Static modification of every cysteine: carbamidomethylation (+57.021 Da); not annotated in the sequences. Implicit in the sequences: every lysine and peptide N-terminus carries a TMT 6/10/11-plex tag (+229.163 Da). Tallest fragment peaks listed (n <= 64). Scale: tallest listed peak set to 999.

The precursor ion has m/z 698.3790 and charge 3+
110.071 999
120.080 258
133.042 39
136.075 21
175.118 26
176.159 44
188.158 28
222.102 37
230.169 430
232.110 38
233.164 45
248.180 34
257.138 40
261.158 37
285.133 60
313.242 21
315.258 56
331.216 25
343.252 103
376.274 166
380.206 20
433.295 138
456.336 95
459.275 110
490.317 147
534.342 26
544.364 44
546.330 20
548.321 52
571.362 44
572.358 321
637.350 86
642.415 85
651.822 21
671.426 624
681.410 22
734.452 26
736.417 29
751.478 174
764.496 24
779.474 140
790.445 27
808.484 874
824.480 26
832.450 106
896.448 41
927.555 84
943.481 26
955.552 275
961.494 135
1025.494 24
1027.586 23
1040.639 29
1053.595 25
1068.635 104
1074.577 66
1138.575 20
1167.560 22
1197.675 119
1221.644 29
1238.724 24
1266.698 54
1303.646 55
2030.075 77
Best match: TQLVHFLECVM[Oxidation]NK (99%)
Formula: C87[13C]8H155N21[15N]2O25S2
Theoretical neutral mass: 2092.1215 Da
Precursor error: -3.0 ppm
From protein: ZZ-type domain-containing protein (NEMVEDRAFT_v1g85254, A7RKW6)
Position in protein: 185-197
Organism: Nematostella vectensis
Fragment assignments: 110.071 Imm-H; 120.080 Imm-F; 133.042 Imm-C(cam); 230.169 intact tag; 233.164 FL-CO internal; 257.138 HF-CO internal; 261.158 FL internal; 285.133 HF internal; 331.216 b1; 376.274 y1; 459.275 b2; 490.317 y2; 544.364 a3; 572.358 b3; 637.350 y3; 671.426 b4; 736.417 y4; 808.484 b5; 832.450 y5-CH4SO; 896.448 y5; 927.555 a6; 955.552 b6; 961.494 y6-CH4SO; 1025.494 y6; 1040.639 a7; 1068.635 b7; 1074.577 y7-CH4SO; 1138.575 y7; 1197.675 b8; 1221.644 y8-CH4SO

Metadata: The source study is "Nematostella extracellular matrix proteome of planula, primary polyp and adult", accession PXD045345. Organism of origin: Nematostella vectensis. Conditions of this sample: material: decellularized mesoglea (extracellular matrix). Digest: trypsin. The data come from Q Exactive.